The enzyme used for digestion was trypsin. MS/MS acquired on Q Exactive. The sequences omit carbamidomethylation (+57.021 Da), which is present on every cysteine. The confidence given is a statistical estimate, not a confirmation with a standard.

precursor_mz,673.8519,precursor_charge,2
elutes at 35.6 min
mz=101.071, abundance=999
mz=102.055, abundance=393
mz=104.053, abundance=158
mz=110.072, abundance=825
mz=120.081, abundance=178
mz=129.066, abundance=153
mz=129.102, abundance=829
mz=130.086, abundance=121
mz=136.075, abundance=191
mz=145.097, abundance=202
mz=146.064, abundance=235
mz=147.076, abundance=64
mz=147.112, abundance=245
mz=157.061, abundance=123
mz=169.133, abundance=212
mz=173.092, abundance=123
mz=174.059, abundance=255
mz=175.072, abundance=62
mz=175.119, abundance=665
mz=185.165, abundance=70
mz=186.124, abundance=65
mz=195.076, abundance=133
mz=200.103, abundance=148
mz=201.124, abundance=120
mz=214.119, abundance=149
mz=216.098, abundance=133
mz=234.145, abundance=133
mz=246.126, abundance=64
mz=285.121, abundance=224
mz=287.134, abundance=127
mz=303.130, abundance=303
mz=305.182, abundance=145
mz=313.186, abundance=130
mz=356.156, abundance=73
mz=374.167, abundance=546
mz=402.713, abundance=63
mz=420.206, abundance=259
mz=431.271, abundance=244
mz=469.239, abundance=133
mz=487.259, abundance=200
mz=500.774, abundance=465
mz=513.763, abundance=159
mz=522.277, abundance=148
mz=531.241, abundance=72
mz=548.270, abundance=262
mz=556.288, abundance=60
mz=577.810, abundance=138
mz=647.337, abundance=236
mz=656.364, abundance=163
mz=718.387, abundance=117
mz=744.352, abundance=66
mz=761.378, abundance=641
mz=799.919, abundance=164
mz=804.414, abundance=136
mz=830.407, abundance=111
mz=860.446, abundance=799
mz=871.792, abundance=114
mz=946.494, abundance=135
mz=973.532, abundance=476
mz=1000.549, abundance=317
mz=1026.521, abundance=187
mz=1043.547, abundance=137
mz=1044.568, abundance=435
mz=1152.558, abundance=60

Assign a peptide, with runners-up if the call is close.
SSQALVNVQDASK - very strong, 99%

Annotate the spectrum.
immonium Q = 101.071 | y1-H2O = 129.102 | y8 = 860.446 | y7 = 761.378 | b4 = 374.167 | y9 = 973.532 | y10 = 1044.568 | b3 = 303.130 | y5 = 548.270 | y4 = 420.206 | y1 = 147.112 | y6 = 647.337 | b3-H2O = 285.121 | y3 = 305.182 | y11-H2O^2 = 577.810 | b5-H2O = 469.239 | y2 = 234.145 | int QAL = 313.186 | int SQA = 287.134 | b2-H2O = 157.061 | y1-NH3 = 130.086 | b4-H2O = 356.156 | y5-NH3 = 531.241 | y7-NH3 = 744.352 | a2 = 147.076 | b2 = 175.072

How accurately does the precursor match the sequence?
The theoretical value, m/z 673.8492, yields a relative error of +4.1 ppm.